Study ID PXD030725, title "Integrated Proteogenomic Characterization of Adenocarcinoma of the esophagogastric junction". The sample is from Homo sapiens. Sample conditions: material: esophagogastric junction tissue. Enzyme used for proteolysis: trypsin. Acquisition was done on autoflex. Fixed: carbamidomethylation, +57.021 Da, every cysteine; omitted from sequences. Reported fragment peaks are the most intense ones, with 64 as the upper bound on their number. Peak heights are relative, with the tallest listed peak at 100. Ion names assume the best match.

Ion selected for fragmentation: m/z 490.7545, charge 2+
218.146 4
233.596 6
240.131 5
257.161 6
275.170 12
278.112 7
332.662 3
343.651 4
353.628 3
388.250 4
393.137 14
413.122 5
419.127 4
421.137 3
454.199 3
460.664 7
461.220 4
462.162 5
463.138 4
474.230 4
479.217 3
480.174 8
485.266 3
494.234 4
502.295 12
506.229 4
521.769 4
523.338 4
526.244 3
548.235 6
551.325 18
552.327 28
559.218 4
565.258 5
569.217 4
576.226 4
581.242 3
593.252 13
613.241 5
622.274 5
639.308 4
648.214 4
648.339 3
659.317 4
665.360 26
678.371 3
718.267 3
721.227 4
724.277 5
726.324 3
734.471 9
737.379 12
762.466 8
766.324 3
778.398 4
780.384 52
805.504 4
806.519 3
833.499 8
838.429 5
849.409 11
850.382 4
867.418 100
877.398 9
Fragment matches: {"y2": 275.170, "y3": 388.250, "y4": 502.295, "y5": 665.360, "y6": 780.384, "y7": 867.418, "b4": 479.217, "b5": 593.252, "y2-H2O": 257.161, "y4-NH3": 485.266, "y5-NH3": 648.339, "y7-H2O": 849.409, "y7-NH3": 850.382, "b5-NH3": 576.226, "a5": 565.258, "internal YN": 278.112, "internal DYN": 393.137}
Putative IDs:
1. LSDYNIQK [0.99]
Chemical formula: C43H69N11O15
Precursor error: -3.1 ppm
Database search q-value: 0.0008
Neutral mass: 979.494 Da
Residues whose order the peaks leave open: Q7-K8